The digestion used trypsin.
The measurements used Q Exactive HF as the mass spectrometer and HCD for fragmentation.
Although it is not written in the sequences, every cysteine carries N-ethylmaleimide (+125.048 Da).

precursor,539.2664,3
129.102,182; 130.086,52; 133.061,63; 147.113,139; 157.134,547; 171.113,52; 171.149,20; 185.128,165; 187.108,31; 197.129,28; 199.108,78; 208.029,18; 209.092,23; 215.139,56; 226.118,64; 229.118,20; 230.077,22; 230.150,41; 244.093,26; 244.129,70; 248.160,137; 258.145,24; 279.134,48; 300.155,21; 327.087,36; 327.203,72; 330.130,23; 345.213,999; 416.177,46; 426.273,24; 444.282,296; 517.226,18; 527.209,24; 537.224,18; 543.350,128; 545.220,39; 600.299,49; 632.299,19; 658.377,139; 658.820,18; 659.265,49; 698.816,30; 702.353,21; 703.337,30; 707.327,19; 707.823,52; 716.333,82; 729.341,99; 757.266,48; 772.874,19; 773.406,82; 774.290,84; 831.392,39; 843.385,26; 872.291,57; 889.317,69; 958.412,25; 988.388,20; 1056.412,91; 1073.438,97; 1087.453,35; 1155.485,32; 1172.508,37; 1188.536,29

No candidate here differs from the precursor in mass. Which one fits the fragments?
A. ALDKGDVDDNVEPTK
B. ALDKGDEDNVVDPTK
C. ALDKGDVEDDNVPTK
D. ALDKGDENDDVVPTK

D, namely ALDKGDENDDVVPTK.

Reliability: secure
Peak annotations:
345.213,y3
157.134,a2
444.282,y4
129.102,y1-18
185.128,b2
147.113,y1
658.377,y6
248.160,y2
543.350,y5
729.341,b7
1073.438,b10
1056.412,b10-17
716.333,y13^2+
773.406,y7
199.108,internal PT
327.203,y3-18
244.129,internal DK
171.113,internal PT-28
130.086,y1-17
707.823,y13-17^2+
600.299,b6
416.177,internal DKGD
230.150,y2-18
1172.508,b11
1155.485,b11-17
1188.536,y11
197.129,internal VP
843.385,b8
244.093,internal EN
958.412,b9
426.273,y4-18
330.130,internal DDV
230.077,internal ND
300.155,b3
229.118,internal LD
772.874,y14^2+
707.327,y13-18^2+
537.224,b10^2+
658.820,y12^2+